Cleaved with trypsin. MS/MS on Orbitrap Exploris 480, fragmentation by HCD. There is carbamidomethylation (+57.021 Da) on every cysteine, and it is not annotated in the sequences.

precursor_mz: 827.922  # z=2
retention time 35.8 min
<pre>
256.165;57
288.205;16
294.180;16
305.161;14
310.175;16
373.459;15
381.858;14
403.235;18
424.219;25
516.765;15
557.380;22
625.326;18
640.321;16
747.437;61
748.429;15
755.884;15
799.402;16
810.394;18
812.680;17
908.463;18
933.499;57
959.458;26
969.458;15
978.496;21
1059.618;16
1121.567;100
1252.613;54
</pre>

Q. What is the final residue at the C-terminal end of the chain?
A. Lysine, i.e. K.

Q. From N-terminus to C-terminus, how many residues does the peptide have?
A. A total of 15 residues.

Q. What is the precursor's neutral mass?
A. Subtract 1.00728 from the m/z and multiply the result by 2: 1653.829 Da.

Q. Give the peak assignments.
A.
310.18 y2
424.22 y3
747.44 y6
933.50 y8
1121.57 y10
1252.61 y11
799.40 y14²⁺
256.17 b3
403.24 b4

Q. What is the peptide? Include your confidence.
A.
1. GVVFMGMGEPLLNYK (confidence 0.99)

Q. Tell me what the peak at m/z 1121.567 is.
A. The ion at m/z 1121.567 is y10, corresponding to the last 10 residues (GMGEPLLNYK), charge 1+.

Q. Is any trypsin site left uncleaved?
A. None were missed.

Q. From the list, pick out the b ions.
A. b3 and b4.